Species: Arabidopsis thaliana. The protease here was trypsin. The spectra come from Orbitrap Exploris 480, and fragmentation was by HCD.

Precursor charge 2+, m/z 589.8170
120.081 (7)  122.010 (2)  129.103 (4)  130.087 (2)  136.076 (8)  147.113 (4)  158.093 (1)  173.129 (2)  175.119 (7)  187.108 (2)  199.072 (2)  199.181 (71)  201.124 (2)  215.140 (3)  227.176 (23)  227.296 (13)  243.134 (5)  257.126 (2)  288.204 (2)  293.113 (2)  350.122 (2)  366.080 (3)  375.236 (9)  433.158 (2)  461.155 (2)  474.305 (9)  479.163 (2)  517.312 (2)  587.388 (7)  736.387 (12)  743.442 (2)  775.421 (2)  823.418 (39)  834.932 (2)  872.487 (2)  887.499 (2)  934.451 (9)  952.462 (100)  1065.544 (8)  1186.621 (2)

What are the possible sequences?
1. LIESC[Methylthio]LVSIR (near certain, 99%)

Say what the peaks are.
175.119 [y1 +R], 288.204 [y2 +I], 375.236 [y3 +S], 474.305 [y4 +V], 587.388 [y5 +L], 736.387 [y6 +C[Methylthio]], 823.418 [y7 +S], 952.462 [y8 +E], 1065.544 [y9 +I], 227.176 [b2 +LI], 158.093 [y1-NH3], 934.451 [y8-H2O], 199.181 [a2], 173.129 [internal SI-CO], 187.108 [internal VS], 201.124 [internal SI], 215.140 [internal IE-CO], 243.134 [internal IE], 350.122 [internal SC[Methylthio]L], 366.080 [internal ESC[Methylthio]], 479.163 [internal IESC[Methylthio]]

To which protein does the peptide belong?
Phragmoplastin DRP1B (DRP1B, Q84XF3), residues 410 to 419; the same sequence is also encoded elsewhere (other genes: 2).

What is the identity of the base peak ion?
The ion y8 accounts for m/z 952.462: the last 8 residues (ESCLVSIR), charge 1+.